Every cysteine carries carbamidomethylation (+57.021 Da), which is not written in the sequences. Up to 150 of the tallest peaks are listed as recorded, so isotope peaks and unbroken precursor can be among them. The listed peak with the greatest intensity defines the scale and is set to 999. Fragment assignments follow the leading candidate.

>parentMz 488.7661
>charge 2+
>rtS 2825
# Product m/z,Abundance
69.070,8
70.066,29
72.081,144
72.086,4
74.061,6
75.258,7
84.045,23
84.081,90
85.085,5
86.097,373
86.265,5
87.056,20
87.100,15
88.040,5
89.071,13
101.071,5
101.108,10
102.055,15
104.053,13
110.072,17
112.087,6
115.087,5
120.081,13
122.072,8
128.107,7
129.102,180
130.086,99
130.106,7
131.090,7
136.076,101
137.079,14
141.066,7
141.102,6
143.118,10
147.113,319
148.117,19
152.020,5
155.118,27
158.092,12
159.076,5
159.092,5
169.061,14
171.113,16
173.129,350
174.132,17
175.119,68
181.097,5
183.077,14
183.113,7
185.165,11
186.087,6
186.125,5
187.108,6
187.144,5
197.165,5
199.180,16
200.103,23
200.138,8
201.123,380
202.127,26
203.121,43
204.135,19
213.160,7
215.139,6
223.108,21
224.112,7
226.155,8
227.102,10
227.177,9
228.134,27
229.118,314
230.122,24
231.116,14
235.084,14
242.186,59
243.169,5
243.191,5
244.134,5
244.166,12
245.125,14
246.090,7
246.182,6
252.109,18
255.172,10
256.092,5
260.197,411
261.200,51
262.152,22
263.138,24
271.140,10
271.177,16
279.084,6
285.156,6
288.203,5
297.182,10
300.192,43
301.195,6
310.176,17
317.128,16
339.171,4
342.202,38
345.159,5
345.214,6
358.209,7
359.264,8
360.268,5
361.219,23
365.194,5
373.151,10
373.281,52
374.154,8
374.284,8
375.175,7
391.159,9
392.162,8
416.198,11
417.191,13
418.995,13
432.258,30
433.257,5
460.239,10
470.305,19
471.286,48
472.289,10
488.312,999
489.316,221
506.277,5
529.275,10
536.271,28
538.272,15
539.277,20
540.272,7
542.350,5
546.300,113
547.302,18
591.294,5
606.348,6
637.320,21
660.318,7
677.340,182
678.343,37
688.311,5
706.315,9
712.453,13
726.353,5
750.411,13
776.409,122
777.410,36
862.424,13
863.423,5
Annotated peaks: 201.123 [b(2)]; 86.097 [imm L/I]; 173.129 [a(2)]; 677.340 [y(6)]; 72.081 [imm V]; 776.409 [y(7)]; 546.300 [y(5)]; 175.119 [y(1)]; 300.192 [b(3)]; 203.121 [int(VM-28)]; 678.343 [y(6) 13C]; 777.410 [y(7) 13C]; 432.258 [y(4)]; 202.127 [b(2) 13C]; 361.219 [y(3)]; 262.152 [y(2)]; 87.056 [imm N]; 547.302 [y(5) 13C]; 174.132 [a(2) 13C]; 171.113 [int(AV)]; 317.128 [int(MNA)]; 87.100 [imm L/I 13C]; 245.125 [y(2)-17]; 231.116 [int(VM)]; 104.053 [imm M]; 158.092 [y(1)-17]; 185.165 [int(LV-28)]; 416.198 [int(VMNA)]; 529.275 [y(5)-17]; 143.118 [int(AV-28)]; 183.113 [b(2)-18]; 660.318 [y(6)-17]; 246.090 [int(MN)]; 213.160 [int(LV)]; 112.087 [imm R-17]; 187.108 [int(VS)]; 285.156 [int(NAV)]; 301.195 [b(3) 13C]; 186.087 [int(NA)]; 345.159 [int(VMN)]; 433.257 [y(4) 13C]; 339.171 [y(6)^2]
Plausible peptides:
* SLVMNAVSR, 99%
Molecular formula: C40H73N13O13S | Calculated mass: 975.5172 Da | Bonds covered: 7 of 8 | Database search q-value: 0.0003 | Observed mass: 975.518 Da

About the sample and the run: Sample from Segatella baroniae B14. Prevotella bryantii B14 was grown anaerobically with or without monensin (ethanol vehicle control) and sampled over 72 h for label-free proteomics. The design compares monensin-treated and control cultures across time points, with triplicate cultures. Recorded for this sample: strain: B14; material: cells; medium: M2-B. The enzyme used for digestion was trypsin. For these measurements the instrument was Q Exactive HF and fragmentation was done by HCD.